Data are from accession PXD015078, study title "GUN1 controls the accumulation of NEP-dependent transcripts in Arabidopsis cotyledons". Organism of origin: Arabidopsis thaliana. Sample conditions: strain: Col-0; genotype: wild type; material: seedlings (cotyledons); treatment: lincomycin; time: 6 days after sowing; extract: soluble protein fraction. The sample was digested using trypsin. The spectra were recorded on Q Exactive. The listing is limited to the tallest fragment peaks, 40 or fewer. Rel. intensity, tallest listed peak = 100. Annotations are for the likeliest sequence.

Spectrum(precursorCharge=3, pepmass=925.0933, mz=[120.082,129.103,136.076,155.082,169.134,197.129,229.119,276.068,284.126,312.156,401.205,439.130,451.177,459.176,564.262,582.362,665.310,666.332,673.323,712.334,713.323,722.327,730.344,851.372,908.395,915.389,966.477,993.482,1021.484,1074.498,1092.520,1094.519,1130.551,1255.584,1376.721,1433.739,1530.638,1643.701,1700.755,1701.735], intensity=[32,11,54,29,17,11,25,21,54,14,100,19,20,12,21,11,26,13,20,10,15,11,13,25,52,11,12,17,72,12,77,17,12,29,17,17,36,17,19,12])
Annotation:
y4	401.205
y11	1130.551
b4	451.177
b5 +L	564.262
b6 +T	665.310
b7 +G	722.327
b8 +E	851.372
b9 +G	908.395
b10 +I	1021.484
b11 +A	1092.520
b12 +Y	1255.584
b14 +C[+57.0215]D	1530.638
b16 +LG	1700.755
y2-H2O	229.119
b11-H2O	1074.498
a10	993.482
int(GP)	155.082
int(PV-CO)	169.134
int(PV)	197.129
int(C[+57.0215]D)	276.068
int(PGE)	284.126
int(PVD)	312.156
int(YC[+57.0215]D)	439.130
int(PVDTM[+15.9949]L)	673.323
Imm-Y	136.076
Best hit: C[+39.9949]VAHLTGEGIAYC[+57.0215]DLGPVDTM[+15.9949]LPGEV (70%)
Observed mass: 2772.258 Da